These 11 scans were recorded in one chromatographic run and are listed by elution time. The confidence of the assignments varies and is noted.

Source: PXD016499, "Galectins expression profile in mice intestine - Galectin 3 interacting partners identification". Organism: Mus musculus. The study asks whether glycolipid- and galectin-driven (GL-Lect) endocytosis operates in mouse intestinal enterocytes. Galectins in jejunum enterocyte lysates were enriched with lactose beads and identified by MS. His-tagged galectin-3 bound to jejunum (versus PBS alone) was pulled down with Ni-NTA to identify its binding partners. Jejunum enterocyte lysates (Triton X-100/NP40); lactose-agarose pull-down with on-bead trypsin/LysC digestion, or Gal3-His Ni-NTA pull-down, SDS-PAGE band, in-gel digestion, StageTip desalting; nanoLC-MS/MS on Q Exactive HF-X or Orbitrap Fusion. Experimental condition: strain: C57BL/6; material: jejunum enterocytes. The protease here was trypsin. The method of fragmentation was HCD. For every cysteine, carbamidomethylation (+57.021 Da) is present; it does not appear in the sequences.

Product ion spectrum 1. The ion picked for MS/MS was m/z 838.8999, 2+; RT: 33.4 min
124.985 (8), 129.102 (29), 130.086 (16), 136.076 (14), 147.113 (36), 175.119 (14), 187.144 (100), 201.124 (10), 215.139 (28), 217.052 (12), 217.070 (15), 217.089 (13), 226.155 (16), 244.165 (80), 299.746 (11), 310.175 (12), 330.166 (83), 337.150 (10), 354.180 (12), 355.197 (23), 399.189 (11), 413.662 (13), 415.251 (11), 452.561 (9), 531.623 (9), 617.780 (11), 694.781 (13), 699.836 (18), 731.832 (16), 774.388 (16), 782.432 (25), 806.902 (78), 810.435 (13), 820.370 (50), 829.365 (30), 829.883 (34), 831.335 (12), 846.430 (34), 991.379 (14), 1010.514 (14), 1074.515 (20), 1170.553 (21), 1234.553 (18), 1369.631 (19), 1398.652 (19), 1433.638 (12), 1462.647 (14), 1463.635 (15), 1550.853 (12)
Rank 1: TIDLCNNPM[Oxidation]TKEPK (0.98)
Matched intensity: 63% | Bond coverage: 7 of 13 | Organism: Mus musculus | Neutral mass: 1675.785 Da
What each peak is: 147.113 (y1), 244.165 (y2), 846.430 (y7), 1074.515 (y9), 1234.553 (y10), 617.780 (y10²⁺), 1462.647 (y12), 731.832 (y12²⁺), 215.139 (b2), 330.166 (b3), 1433.638 (b12), 129.102 (y1-H2O), 130.086 (y1-NH3), 226.155 (y2-H2O), 355.197 (y3-H2O), 1170.553 (y10-CH4SO), 699.836 (y12-CH4SO²⁺), 1369.631 (b12-CH4SO), 187.144 (a2), 806.902 (precursor-CH4SO²⁺), 829.883 (precursor-H2O²⁺)

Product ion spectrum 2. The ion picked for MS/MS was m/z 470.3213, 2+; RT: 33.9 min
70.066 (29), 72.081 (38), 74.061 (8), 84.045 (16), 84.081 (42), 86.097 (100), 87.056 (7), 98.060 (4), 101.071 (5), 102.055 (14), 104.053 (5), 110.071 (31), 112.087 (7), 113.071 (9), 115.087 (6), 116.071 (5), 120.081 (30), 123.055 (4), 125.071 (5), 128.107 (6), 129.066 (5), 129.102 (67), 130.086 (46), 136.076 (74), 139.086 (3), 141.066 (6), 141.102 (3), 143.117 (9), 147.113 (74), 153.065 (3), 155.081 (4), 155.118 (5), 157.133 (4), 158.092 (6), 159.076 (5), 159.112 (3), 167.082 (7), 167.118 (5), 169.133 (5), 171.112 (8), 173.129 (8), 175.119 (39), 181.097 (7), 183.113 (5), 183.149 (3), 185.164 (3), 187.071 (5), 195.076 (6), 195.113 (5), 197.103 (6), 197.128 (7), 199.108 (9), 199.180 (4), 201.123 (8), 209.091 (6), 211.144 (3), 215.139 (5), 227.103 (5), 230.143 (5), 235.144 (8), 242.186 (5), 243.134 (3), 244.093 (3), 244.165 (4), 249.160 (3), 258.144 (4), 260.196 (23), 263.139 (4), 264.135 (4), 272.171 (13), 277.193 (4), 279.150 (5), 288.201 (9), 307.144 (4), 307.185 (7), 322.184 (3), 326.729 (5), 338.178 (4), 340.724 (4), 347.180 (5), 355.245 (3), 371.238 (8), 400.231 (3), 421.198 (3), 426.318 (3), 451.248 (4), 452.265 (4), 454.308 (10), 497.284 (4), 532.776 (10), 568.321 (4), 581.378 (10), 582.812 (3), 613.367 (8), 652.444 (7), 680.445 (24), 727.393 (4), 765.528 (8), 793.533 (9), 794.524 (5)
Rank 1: LTRPLVLK (0.25); another sequence or form (0.75)
Neutral mass: 938.628 Da
What each peak is: 147.113 (y1), 260.196 (y2), 215.139 (b2), 371.238 (b3), 581.378 (b5), 680.445 (b6), 340.724 (b6²⁺), 793.533 (b7), 129.102 (y1-H2O), 130.086 (y1-NH3), 242.186 (y2-H2O), 197.128 (b2-H2O), 70.066 (imm(P)), 72.081 (imm(V)), 74.061 (imm(T)), 84.081 (imm(K-NH3)), 86.097 (imm(L/I)), 112.087 (imm(R-NH3))

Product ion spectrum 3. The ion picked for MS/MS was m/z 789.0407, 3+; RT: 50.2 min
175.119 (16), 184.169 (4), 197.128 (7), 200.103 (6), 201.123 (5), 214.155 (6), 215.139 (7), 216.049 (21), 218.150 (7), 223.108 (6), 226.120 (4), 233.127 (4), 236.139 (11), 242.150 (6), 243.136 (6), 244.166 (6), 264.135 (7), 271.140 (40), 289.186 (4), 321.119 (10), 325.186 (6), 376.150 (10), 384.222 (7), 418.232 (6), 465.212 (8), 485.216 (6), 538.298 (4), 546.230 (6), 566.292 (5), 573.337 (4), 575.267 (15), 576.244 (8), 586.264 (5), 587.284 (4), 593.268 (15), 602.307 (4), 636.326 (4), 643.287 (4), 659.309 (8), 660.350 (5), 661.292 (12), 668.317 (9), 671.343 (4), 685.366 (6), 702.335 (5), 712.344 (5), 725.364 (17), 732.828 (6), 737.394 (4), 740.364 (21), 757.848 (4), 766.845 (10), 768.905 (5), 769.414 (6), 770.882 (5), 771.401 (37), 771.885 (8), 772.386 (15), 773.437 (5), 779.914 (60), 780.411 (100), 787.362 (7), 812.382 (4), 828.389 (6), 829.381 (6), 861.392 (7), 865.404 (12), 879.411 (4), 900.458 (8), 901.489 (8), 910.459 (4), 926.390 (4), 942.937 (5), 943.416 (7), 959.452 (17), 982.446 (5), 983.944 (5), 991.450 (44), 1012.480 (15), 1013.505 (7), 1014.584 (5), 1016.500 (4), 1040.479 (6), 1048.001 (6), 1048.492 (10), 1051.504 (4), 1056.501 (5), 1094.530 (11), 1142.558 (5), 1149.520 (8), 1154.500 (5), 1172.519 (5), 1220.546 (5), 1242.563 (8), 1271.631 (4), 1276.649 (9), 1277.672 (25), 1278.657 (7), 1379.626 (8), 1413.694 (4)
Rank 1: AAQLPYDVQHADIDYM[Oxidation]DQKK (0.99)
Matched intensity: 18% | Bond coverage: 9 of 19 | Organism: Mus musculus | Neutral mass: 2364.100 Da
What each peak is: 828.389 (y6), 943.416 (y7), 1056.501 (y8), 586.264 (y9²⁺), 1242.563 (y10), 1379.626 (y11), 861.392 (y14²⁺), 991.450 (y16²⁺), 1048.001 (y17²⁺), 271.140 (b3), 384.222 (b4), 926.390 (y7-NH3), 1154.500 (y9-NH3), 959.452 (y16-CH4SO²⁺), 982.446 (y16-H2O²⁺)

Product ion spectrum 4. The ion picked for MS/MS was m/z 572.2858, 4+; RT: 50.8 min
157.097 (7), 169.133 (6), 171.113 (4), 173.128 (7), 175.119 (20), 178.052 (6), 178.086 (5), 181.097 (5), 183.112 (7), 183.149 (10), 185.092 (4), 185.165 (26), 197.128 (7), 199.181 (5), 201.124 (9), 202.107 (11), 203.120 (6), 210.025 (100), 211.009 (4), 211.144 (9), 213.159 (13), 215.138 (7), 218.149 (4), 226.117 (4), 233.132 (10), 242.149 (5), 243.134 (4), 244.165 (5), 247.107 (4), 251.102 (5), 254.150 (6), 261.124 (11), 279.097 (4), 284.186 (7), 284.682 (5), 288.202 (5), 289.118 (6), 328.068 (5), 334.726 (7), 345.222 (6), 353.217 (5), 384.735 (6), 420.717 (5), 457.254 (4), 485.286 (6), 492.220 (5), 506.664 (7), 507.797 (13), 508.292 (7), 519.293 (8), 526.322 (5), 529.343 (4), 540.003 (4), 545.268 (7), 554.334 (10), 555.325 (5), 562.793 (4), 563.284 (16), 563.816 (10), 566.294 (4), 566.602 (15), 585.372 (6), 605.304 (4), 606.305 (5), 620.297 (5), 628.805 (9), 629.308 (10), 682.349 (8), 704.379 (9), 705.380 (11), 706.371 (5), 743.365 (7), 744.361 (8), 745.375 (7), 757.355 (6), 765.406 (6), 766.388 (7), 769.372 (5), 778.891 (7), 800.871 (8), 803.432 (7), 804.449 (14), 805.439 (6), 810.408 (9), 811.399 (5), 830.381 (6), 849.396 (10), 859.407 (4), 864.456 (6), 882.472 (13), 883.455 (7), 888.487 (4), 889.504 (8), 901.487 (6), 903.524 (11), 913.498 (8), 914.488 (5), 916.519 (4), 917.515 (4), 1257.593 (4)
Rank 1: no confident match
Neutral mass: 2285.114 Da

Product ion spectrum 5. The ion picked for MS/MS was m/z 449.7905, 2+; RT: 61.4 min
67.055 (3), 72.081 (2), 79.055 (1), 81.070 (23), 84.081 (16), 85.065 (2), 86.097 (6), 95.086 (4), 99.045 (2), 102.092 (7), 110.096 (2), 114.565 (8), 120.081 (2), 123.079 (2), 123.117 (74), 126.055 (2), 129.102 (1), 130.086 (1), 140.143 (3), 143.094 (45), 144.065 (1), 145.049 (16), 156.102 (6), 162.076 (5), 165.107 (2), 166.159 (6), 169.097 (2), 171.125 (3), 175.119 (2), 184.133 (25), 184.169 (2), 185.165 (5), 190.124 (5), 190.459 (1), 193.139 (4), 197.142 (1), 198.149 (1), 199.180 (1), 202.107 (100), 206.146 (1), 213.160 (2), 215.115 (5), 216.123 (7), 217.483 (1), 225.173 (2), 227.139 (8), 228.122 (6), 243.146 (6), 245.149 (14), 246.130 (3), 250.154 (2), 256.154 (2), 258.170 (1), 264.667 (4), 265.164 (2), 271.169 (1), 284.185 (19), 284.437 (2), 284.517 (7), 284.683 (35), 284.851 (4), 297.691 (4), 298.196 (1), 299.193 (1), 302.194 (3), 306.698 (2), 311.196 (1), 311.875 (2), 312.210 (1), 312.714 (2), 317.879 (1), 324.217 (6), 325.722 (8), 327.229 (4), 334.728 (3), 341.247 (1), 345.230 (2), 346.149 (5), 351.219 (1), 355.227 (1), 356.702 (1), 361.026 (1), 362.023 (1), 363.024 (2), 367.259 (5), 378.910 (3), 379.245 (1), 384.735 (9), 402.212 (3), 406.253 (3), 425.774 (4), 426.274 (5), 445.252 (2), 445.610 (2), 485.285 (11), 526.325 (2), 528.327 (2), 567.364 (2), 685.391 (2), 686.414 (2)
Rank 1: no reliable match
Neutral mass: 897.566 Da

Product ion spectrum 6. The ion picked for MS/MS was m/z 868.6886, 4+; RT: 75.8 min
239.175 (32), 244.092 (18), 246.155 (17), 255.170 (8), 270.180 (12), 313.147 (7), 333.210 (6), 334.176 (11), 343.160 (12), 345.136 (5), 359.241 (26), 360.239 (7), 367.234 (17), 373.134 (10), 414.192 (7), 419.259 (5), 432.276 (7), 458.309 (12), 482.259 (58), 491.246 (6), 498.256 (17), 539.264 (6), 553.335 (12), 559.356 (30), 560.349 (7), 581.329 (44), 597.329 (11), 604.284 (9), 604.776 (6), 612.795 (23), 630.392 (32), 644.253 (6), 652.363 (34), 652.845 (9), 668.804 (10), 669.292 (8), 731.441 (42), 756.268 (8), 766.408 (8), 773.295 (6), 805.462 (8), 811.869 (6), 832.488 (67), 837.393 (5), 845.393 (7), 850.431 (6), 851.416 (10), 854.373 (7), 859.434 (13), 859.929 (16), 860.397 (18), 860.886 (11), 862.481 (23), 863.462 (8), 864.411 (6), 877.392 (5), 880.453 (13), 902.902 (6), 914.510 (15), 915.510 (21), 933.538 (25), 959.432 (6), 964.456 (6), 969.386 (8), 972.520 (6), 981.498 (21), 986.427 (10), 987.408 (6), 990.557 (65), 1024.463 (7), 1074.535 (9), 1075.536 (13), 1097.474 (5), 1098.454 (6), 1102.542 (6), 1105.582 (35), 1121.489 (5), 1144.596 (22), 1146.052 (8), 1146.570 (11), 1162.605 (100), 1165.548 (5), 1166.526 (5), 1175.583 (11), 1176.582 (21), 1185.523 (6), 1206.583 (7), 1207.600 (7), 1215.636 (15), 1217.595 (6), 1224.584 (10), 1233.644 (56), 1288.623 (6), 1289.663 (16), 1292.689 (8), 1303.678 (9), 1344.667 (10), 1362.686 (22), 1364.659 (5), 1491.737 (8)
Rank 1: no peptide assigned
Neutral mass: 3470.725 Da
Several fragments fit a peptide of similar m/z: LGYILTCPSNLGTGLR, charge 2, m/z 867.97; its peaks: 334.176 (b3), 914.510 (y9), 1074.535 (y10), 1175.583 (y11), 1289.663 (b12)

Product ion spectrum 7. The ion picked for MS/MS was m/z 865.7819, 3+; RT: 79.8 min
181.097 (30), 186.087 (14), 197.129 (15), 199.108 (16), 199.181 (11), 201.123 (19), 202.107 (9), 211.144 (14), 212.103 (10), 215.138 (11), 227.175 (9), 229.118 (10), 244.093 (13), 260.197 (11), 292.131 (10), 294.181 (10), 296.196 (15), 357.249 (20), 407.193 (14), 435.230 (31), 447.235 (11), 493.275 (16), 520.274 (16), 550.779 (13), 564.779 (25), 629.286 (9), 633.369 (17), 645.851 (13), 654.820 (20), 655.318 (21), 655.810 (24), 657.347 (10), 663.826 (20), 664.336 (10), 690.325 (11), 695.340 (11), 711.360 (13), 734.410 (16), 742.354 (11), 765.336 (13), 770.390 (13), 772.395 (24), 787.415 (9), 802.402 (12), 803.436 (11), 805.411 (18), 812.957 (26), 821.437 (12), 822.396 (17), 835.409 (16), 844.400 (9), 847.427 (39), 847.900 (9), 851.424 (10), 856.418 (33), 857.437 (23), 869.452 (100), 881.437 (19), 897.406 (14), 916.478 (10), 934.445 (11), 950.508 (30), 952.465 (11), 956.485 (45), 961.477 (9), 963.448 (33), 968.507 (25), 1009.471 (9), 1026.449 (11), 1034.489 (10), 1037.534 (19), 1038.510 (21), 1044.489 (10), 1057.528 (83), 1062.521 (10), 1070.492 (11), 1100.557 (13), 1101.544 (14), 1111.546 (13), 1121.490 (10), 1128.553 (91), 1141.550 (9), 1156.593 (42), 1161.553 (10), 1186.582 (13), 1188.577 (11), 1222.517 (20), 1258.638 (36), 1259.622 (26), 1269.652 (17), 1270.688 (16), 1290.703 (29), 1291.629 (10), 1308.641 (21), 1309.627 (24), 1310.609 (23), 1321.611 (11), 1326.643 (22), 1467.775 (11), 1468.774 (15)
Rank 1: unknown
Neutral mass: 2594.324 Da

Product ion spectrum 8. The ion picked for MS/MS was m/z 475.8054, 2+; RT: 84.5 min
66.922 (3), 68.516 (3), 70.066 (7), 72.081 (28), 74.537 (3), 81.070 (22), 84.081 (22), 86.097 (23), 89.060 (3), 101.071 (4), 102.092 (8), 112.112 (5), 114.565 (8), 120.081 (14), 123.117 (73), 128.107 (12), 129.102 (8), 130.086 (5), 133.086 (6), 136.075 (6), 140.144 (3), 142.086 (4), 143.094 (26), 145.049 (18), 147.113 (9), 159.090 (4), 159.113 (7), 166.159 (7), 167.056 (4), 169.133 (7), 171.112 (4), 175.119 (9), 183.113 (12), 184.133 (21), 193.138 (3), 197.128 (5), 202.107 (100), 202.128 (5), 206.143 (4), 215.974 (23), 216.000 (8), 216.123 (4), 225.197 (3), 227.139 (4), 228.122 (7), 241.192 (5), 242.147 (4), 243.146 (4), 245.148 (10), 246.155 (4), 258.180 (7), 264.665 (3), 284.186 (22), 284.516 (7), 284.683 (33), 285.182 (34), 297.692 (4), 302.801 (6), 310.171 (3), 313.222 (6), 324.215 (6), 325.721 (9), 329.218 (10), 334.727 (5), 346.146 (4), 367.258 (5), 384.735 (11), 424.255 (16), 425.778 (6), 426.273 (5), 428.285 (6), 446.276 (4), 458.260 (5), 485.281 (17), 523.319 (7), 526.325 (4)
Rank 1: unidentified
Neutral mass: 949.596 Da

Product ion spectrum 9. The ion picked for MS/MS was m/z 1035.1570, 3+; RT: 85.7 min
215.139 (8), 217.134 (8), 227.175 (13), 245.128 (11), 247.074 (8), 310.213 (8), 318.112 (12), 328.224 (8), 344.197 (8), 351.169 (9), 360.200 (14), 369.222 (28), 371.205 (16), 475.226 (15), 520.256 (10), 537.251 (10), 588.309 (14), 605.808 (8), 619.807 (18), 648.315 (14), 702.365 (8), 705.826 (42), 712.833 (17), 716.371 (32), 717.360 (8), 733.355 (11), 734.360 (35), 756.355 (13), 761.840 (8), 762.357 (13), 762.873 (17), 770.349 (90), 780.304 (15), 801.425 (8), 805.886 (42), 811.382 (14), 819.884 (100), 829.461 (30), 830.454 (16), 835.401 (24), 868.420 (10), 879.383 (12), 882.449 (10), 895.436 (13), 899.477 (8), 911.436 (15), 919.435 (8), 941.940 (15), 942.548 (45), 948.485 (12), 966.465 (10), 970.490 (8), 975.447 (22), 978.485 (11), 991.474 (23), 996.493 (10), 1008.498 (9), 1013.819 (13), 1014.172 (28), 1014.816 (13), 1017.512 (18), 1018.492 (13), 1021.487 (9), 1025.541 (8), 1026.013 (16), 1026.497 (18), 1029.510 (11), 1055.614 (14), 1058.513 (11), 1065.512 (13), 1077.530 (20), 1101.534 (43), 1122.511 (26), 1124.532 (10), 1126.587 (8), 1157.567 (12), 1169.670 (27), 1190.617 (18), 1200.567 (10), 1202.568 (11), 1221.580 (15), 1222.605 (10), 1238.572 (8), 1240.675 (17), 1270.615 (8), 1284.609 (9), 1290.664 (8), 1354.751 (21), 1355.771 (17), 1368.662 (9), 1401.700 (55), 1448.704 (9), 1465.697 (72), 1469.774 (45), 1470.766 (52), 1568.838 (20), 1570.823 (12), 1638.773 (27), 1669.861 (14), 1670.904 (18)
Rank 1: DVRPPHVNADHGDEVPFVFGSFFWGM[Oxidation]K (0.99)
Matched intensity: 39% | Bond coverage: 15 of 26 | Organism: Mus musculus | Neutral mass: 3102.449 Da
What each peak is: 351.169 (y3), 537.251 (y4), 975.447 (y8), 1122.511 (y9), 1221.580 (y10), 1368.662 (y11), 1465.697 (y12), 733.355 (y12²⁺), 371.205 (b3), 702.365 (b6), 801.425 (b7), 1101.534 (b10), 619.807 (b11²⁺), 648.315 (b12²⁺), 705.826 (b13²⁺), 770.349 (b14²⁺), 1638.773 (b15), 819.884 (b15²⁺), 868.420 (b16²⁺), 941.940 (b17²⁺), 991.474 (b18²⁺), 911.436 (y8-CH4SO), 1058.513 (y9-CH4SO), 1401.700 (y12-CH4SO), 761.840 (b14-NH3²⁺), 811.382 (b15-NH3²⁺), 1013.819 (precursor-CH4SO³⁺), 344.197 (int(VPF))
Probably mixed in: ILTATVDNANILLQIDNAR, charge 2, m/z 1034.57; its peaks: 227.175 (b2), 328.224 (b3), 360.200 (y3), 475.226 (y4), 588.309 (y5), 716.371 (y6), 899.477 (b9), 1055.614 (y9), 1169.670 (y10), 1354.751 (y12), 1469.774 (y13), 1568.838 (y14)

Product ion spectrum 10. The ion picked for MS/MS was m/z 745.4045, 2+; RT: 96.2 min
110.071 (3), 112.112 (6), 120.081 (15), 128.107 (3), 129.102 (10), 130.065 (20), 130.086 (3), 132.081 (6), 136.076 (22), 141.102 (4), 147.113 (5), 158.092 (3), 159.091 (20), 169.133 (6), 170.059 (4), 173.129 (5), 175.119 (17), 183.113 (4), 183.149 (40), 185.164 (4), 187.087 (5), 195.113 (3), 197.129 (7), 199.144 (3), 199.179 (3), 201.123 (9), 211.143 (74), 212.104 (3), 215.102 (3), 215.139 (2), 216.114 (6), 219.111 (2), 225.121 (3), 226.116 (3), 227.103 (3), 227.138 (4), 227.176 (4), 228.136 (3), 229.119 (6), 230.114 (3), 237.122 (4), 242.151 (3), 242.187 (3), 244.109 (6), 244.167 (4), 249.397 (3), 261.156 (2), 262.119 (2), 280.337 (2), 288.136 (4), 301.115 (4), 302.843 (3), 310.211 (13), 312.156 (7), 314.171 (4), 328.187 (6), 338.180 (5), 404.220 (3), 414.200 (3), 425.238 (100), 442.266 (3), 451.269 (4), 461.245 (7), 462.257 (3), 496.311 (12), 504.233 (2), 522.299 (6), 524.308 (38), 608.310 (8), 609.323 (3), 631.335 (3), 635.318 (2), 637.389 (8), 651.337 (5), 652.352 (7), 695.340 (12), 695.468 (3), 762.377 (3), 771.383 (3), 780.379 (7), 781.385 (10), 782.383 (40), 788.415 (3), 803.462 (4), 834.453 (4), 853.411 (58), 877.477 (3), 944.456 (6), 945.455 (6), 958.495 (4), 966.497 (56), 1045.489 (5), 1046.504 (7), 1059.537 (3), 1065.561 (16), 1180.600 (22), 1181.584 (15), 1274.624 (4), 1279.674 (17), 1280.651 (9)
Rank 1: no confident match
Neutral mass: 1488.794 Da

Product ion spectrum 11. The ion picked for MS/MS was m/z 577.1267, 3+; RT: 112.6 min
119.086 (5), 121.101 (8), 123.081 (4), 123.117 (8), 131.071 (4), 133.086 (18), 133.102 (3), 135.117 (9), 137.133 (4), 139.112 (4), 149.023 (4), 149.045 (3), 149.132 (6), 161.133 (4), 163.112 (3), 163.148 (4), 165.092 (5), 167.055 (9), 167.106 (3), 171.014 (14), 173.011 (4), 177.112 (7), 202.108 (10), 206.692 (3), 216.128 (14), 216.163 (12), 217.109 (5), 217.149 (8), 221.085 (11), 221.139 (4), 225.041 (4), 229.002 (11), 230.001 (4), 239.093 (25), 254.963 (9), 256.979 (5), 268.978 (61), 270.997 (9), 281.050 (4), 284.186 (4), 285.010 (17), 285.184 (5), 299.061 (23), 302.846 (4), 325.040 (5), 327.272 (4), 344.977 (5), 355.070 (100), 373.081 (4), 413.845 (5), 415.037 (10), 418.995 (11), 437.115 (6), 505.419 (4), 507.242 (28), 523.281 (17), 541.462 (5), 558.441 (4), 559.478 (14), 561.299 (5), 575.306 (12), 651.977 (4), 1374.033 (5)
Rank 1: unknown
Neutral mass: 1728.358 Da